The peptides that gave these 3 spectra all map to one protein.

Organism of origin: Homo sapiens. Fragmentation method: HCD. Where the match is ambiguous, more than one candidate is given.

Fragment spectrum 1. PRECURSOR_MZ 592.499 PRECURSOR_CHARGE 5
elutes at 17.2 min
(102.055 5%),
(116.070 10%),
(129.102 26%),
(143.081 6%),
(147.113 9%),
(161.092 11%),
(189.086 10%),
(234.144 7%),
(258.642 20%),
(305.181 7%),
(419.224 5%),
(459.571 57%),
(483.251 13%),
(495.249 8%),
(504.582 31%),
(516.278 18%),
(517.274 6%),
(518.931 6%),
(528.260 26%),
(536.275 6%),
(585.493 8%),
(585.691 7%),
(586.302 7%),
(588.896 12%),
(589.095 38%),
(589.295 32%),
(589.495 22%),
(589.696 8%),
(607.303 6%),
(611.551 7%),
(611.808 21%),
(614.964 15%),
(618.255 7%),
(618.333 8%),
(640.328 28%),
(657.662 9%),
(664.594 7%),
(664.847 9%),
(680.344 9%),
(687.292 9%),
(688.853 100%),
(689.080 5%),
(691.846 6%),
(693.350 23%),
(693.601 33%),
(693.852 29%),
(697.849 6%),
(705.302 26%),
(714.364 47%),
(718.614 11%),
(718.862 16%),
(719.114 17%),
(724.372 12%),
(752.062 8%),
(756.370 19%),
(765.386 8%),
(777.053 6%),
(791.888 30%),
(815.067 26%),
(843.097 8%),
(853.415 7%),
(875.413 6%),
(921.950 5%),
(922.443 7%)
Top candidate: STDKGESLGIKHEEAPGHRPTTNPNASK (99%)
What each peak is: 102.055 (imm. E), 129.102 (y1-H2O), 147.113 (y1), 161.092 (a2), 189.086 (b2), 234.144 (y2), 258.642 (y5^2), 305.181 (y3), 419.224 (y4), 459.571 (y13^3), 483.251 (y14^3), 504.582 (b14^3), 516.278 (y5), 528.260 (b15^3), 588.896 (parent-H2O^5), 589.095 (parent-NH3^5), 589.295 (parent-NH3^5 13C), 589.495 (parent-NH3^5 13C2), 589.696 (parent-NH3^5 13C3), 614.964 (y17^3), 640.328 (y12^2), 657.662 (y18^3), 680.344 (y13-NH3^2), 687.292 (b7-H2O), 688.853 (y13^2), 691.846 (b13^2), 705.302 (b7), 714.364 (y20^3), 724.372 (y14^2), 752.062 (y21^3), 756.370 (b14^2), 777.053 (b22^3), 791.888 (b15^2), 815.067 (b23^3), 843.097 (y24^3), 853.415 (y16^2), 875.413 (b9), 921.950 (y17^2), 922.443 (y17^2 13C)

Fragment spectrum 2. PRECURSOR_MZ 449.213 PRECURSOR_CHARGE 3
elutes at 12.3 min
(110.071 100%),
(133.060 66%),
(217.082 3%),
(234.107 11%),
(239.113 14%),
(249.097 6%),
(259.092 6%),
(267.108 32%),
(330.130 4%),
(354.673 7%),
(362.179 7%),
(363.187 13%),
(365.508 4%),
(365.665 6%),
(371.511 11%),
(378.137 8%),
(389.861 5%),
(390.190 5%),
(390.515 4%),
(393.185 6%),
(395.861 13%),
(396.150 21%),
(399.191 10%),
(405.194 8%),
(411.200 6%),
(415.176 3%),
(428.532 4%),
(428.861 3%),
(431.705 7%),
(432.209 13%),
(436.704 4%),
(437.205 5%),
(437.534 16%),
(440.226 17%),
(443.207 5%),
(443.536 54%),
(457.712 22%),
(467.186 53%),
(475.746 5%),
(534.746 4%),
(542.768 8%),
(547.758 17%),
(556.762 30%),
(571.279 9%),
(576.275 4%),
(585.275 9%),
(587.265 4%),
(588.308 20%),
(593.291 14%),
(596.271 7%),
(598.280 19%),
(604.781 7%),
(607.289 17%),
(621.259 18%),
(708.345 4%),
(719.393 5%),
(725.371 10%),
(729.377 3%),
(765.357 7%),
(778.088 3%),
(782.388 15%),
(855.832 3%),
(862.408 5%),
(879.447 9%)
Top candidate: HEEAPGHRPTTN (99%)
What each peak is: 110.071 (imm. H), 133.060 (y1), 217.082 (y2-NH3), 234.107 (y2), 239.113 (a2), 249.097 (b2-H2O), 259.092 (internal EE), 267.108 (b2), 330.130 (internal EEA), 354.673 (y6-NH3^2), 363.187 (y6^2), 378.137 (b3-H2O), 396.150 (b3), 415.176 (y4-NH3), 431.705 (y8-NH3^2), 432.209 (y4), 440.226 (y8^2), 443.207 (parent-H2O^3), 443.536 (parent-NH3^3), 457.712 (b8^2), 467.186 (b4), 475.746 (y9^2), 547.758 (b10-H2O^2), 556.762 (b10^2), 571.279 (y5-NH3), 588.308 (y5), 596.271 (y11-NH3^2), 598.280 (b11-H2O^2), 604.781 (y11^2), 607.289 (b11^2), 621.259 (b6), 708.345 (y6-NH3), 725.371 (y6), 765.357 (y7-NH3), 782.388 (y7), 862.408 (y8-NH3), 879.447 (y8)

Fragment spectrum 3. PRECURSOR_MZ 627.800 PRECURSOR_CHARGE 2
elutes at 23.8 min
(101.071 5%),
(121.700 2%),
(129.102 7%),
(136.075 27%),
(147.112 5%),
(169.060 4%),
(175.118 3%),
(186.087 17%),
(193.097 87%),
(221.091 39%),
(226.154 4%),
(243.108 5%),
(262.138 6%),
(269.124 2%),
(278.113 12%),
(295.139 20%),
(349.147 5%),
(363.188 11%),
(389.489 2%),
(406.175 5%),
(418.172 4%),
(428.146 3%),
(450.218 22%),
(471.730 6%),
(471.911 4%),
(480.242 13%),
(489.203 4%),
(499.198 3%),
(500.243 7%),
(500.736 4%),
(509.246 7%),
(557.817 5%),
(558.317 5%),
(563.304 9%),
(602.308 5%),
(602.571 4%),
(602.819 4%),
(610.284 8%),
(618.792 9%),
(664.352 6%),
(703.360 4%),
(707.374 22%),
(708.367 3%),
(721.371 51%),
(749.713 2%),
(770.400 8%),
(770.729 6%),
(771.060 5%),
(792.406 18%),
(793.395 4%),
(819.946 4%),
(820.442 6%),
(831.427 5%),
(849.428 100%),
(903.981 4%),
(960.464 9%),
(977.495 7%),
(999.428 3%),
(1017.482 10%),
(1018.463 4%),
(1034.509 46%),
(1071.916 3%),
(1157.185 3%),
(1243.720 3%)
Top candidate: GYGQGAGTLSTDK (99%)
What each peak is: 101.071 (imm. Q), 129.102 (y1-H2O), 136.075 (imm. Y), 147.112 (y1), 186.087 (internal GQ), 193.097 (a2), 221.091 (b2), 243.108 (internal GQG), 262.138 (y2), 278.113 (b3), 349.147 (internal YGQ), 363.188 (y3), 406.175 (b4), 450.218 (y4), 480.242 (y10-H2O^2), 509.246 (y11-NH3^2), 563.304 (y5), 618.792 (parent-H2O^2), 664.352 (y6), 703.360 (y7-H2O), 721.371 (y7), 792.406 (y8), 831.427 (y9-H2O), 849.428 (y9), 960.464 (y10-NH3), 977.495 (y10), 1017.482 (y11-NH3), 1034.509 (y11)

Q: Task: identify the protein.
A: Cysteine and glycine-rich protein 1 (CSRP1, P21291).

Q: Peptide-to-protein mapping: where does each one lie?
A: GYGQGAGTLSTDK (72-84), STDKGESLGIKHEEAPGHRPTTNPNASK (81-108), HEEAPGHRPTTN (92-103).

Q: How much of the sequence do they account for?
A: A total of 37 of 193 residues (19%).